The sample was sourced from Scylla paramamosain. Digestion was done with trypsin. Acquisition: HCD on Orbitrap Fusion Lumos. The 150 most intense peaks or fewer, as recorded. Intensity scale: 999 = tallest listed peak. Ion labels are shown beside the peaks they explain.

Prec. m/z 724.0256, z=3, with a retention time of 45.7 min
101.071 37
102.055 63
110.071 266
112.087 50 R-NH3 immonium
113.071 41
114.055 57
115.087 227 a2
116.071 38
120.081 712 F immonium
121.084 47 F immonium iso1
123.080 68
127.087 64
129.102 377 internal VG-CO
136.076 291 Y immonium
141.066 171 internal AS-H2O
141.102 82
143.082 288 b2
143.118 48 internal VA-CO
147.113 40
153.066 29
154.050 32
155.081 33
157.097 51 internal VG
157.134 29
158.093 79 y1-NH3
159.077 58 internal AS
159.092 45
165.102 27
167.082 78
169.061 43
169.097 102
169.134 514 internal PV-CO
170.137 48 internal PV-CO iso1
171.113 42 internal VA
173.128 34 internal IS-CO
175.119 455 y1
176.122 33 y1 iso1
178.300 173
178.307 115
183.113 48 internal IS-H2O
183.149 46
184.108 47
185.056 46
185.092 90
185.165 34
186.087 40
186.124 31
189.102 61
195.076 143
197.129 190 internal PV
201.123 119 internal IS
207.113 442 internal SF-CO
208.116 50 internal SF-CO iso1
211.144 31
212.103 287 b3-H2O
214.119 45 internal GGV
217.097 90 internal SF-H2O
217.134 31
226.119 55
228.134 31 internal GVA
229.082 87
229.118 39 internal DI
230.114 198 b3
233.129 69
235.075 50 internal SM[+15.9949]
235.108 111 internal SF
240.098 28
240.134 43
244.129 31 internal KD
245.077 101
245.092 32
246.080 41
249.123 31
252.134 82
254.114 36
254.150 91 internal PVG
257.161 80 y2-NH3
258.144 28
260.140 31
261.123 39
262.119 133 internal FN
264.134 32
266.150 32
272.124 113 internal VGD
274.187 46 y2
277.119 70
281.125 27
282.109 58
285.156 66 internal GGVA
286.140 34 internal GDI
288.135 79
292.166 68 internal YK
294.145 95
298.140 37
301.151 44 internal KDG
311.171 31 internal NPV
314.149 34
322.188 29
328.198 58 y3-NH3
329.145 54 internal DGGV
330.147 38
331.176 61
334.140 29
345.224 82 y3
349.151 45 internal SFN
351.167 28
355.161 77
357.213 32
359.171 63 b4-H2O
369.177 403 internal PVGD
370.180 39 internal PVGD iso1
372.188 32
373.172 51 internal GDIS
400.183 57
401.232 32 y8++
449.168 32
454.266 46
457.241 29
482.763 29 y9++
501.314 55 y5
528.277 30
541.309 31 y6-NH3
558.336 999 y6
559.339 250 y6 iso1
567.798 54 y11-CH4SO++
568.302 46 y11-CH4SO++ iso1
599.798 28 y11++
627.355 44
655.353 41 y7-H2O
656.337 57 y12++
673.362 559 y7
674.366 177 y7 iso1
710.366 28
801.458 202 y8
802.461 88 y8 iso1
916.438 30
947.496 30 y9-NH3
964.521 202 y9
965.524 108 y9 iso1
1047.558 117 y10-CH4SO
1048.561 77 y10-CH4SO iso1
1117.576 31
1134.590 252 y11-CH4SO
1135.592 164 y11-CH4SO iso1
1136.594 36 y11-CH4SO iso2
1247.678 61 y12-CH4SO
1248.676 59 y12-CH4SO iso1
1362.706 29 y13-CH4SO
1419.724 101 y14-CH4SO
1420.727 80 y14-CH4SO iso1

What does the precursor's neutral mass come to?
2169.055 Da, which is the difference m/z − 1.00728 multiplied by 3.

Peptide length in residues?
It has 21 residues.

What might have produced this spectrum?
AASFNPVGDISM[+15.9949]YKDGGVAVR
Estimated confidence: confident, 99%

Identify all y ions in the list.
y1, y2, y3, y5, y6, y7, y8, y9, y11 and y12.

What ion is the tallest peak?
m/z 558.336 is labelled y6, which refers to the last 6 residues (GGVAVR), charge 1+.

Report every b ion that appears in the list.
b2 and b3.